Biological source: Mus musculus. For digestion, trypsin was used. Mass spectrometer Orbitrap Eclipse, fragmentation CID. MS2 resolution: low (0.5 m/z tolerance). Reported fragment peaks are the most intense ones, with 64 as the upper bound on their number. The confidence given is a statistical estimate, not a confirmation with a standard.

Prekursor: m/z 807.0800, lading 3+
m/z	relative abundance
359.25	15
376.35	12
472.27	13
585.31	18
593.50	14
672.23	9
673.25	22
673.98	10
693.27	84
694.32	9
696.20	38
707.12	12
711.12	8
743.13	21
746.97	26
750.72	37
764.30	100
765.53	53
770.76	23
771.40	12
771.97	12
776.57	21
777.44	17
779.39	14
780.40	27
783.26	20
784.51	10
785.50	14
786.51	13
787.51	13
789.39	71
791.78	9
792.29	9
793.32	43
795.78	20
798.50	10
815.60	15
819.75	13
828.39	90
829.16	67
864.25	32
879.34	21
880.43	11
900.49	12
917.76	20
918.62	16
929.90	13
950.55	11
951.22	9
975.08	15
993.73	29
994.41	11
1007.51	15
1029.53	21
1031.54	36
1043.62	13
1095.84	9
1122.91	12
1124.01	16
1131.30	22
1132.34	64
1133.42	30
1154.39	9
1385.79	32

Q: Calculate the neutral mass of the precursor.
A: Using (m/z − 1.00728) × 3, the mass is 2418.218 Da.

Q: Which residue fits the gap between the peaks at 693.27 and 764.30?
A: The residue mass of alanine (A) is 71.04, which matches the gap of 71.03.

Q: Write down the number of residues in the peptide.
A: Number of residues: 18.

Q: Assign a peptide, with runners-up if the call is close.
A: (+229.16)-EILSEVERNLQDAMQVC(+57.02)R
How sure: 99%

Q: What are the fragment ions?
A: b1 359.25; b2 472.27; b3 585.31; b8(2+) 593.50; b4 672.23; y5 693.27; y5+i 694.32; y11(2+) 696.20; b10(2+) 707.12; y6 764.30; b11(2+) 770.76; b12(2+) 828.39; b13(2+) 864.25; y7 879.34; y7+i 880.43; b6 900.49; y15(2+) 917.76; b14(2+) 929.90; b15(2+) 993.73; y8 1007.51; b7 1029.53; b17(2+) 1122.91

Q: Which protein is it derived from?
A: T-complex protein 1 subunit gamma (Cct3, P80318), residues 382 to 399.

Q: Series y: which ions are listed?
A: y5, y6, y7, y8, y11 and y15.

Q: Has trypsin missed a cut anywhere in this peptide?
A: The number of missed sites is 1: after R8.